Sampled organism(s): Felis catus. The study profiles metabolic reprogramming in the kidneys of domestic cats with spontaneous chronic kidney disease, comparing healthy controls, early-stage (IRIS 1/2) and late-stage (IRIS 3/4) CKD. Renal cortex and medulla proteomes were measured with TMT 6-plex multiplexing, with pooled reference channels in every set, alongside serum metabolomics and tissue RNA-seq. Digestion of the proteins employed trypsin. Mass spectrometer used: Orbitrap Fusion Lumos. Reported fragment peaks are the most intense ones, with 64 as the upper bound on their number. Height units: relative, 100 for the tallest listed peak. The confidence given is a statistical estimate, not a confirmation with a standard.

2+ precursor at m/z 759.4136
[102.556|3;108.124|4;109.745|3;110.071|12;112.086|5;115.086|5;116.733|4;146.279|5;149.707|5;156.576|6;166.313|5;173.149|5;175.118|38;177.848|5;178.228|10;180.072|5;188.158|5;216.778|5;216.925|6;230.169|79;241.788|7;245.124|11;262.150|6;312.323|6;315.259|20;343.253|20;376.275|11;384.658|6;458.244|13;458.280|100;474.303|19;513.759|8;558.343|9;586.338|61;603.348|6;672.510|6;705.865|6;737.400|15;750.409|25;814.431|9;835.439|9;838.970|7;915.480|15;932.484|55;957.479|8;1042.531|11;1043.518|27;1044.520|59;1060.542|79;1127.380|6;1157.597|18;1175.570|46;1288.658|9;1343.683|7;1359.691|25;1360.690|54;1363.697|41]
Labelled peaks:
m/z 112.086: R-NH3 immonium
m/z 175.118: y1
m/z 230.169: cleaved tag
m/z 245.124: y2-NH3
m/z 262.150: y2
m/z 315.259: a1
m/z 343.253: b1
m/z 458.280: b2
m/z 474.303: y4
m/z 558.343: a3
m/z 586.338: b3
m/z 603.348: y5
m/z 750.409: parent-H2O++
m/z 814.431: b5
m/z 835.439: y7
m/z 915.480: b6
m/z 932.484: y8
m/z 1042.531: y9-H2O
m/z 1043.518: y9-NH3
m/z 1044.520: b7
m/z 1060.542: y9
m/z 1157.597: b8
m/z 1175.570: y10
Assignment: [+229.1629]-LDQPMTEIVSR (99%)
Mods: a TMT 6/10/11-plex tag on the N-terminus; Formula: C62[13C]4H113N16[15N]O21S; Mass error: +0.3 ppm; Intensity explained: 69%; Cleavages seen: 10 of 10; Observed mass: 1516.813 Da; Residues whose order the peaks leave open: none